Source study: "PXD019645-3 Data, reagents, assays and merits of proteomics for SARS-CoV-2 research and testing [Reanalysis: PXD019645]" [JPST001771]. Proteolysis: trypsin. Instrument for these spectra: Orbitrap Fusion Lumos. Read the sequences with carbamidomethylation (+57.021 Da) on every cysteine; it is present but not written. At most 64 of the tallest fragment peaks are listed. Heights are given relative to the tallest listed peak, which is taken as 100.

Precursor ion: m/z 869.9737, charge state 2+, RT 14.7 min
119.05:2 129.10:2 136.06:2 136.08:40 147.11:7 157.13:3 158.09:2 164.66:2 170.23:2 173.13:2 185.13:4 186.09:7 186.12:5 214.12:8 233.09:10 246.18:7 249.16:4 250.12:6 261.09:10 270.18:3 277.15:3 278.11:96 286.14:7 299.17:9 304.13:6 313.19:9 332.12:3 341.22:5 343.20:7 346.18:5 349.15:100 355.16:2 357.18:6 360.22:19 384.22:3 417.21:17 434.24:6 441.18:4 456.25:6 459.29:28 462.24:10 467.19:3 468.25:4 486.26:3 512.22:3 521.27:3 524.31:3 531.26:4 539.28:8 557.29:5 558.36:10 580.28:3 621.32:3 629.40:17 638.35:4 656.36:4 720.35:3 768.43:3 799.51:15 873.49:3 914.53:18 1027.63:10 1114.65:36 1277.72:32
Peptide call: YNALYSLDGLAVVNVK (confidence 0.99)
Bond coverage: 12 of 15 | Residues whose order the peaks leave open: Y1-N2, S6-L7, G9-L10
Explained peaks: y1+ 147.11 | y2+ 246.18 | y3+ 360.22 | y4+ 459.29 | y5+ 558.36 | y6+ 629.40 | y8+ 799.51 | y9+ 914.53 | y11+ 1114.65 | y12+ 1277.72 | b2+ 278.11 | b3+ 349.15 | b4+ 462.24 | y1-H2O+ 129.10 | y3-NH3+ 343.20 | b2-NH3+ 261.09 | b3-NH3+ 332.12 | a2+ 250.12 | a4+ 434.24 | int. AL-CO 157.13 | int. NA-CO 158.09 | int. AL 185.13 | int. NA 186.09 | int. VN-CO 186.12 | int. VN 214.12 | int. LY-CO 249.16 | int. AVV 270.18 | int. LY 277.15 | int. LDG 286.14 | int. NAL 299.17 | int. VVN 313.19 | int. GLAV 341.22 | int. DGLA 357.18 | immonium Y 136.08